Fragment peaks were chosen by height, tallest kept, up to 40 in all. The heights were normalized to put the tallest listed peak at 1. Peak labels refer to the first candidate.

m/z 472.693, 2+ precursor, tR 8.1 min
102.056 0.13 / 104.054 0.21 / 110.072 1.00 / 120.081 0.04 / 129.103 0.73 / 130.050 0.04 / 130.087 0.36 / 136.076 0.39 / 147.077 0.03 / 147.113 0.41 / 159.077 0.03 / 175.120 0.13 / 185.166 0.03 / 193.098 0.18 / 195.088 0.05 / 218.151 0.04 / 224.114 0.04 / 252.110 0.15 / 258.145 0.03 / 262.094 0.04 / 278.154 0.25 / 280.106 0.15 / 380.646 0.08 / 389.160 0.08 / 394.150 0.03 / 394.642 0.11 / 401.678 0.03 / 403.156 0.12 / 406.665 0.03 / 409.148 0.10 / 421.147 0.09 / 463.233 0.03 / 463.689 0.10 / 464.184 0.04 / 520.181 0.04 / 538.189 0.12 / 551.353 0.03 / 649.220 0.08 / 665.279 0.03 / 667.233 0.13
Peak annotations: y(1) +K 147.113, y(2) +M 278.154, y(5) +EEE 665.279, y(6)++ +H 401.678, b(2) +[Formyl]-NH 280.106, b(3) +E 409.148, b(4) +E 538.189, b(5) +E 667.233, y(1)-H2O 129.103, y(1)-NH3 130.087, b(2)-H2O 262.094, b(4)-H2O 520.181, b(5)-H2O 649.220, a(2) 252.110, prec-H2O++ 463.689, prec-NH3++ 464.184, imm(E) 102.056, imm(M) 104.054, imm(H) 110.072
Leading candidate: [Formyl]-NHEEEMK
Conf.: very likely
PTMs: formylation on the N-terminus
Elemental formula: C37H57N11O16S
Calculated mass: 943.3705 Da
Intensity explained: 71%
Cleavages seen: 6 of 6
Measured neutral mass: 943.371 Da
Residues the ladder does not order: none

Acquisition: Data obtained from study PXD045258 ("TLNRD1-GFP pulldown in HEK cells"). The biological material was derived from Homo sapiens. Sample details: strain: HEK293T; material: cell lysate; genotype: transient expression of GFP-TLNRD1; treatment: GFP-TLNRD1 bait; medium: DMEM with 10% fetal bovine serum; extract: GFP-Trap pulldown. Protein digestion was performed with trypsin. Instrument: Orbitrap Fusion Lumos, HCD.